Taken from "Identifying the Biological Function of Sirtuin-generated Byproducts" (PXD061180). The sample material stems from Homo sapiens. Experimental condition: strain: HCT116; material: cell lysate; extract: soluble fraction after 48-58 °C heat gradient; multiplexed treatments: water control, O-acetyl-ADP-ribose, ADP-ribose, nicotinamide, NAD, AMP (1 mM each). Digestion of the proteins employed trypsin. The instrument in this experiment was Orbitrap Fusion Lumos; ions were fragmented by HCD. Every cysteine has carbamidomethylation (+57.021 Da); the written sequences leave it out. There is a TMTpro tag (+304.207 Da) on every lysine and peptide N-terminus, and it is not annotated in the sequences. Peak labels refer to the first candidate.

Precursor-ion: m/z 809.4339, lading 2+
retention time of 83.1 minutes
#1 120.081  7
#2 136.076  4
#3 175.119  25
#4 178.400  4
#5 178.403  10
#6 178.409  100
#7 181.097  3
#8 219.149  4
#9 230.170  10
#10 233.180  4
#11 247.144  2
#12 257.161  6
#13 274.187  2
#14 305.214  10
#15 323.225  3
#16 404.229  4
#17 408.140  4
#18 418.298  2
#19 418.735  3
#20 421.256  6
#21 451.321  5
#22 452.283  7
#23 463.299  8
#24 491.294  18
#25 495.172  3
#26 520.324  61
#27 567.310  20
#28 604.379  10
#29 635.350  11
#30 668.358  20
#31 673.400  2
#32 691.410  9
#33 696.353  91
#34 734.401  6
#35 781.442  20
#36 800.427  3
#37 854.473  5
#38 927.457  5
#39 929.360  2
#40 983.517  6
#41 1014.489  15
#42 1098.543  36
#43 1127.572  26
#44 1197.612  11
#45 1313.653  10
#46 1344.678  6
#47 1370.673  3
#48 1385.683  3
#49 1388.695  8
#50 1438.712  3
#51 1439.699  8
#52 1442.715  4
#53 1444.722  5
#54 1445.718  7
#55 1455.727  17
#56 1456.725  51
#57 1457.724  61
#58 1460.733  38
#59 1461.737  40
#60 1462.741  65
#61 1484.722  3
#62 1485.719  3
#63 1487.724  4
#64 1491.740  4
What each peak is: y1 175.12 | y2 274.19 | y3 421.26 | y4 520.32 | y5 635.35 | y7 927.46 | y8 1014.49 | y9 1127.57 | b1 491.29 | b2 604.38 | b3 691.41 | b4 854.47 | b5 983.52 | b6 1098.54 | b7 1197.61 | b8 1344.68 | y2-NH3 257.16 | y3-NH3 404.23 | b3-H2O 673.40 | a1 463.30 | parent-H2O 2+ 800.43 | internal-YED 408.14 | internal-SYED 495.17 | imm(F) 120.08 | imm(Y) 136.08 | tag ion 305.21
Assignment: WLSYEDVFVR
Probability: 99%
Not ruled out: nothing close
Mods: only the fixed ones
Elemental formula: C71[13C]7H113N15[15N]2O20
Monoisotopic mass: 1616.8523 Da
Backbone bonds with an ion: 9 of 9
From protein: Fatty acid CoA ligase Acsl3 (ACSL3, O95573)
Neutral mass: 1616.853 Da
Order taken from the database: none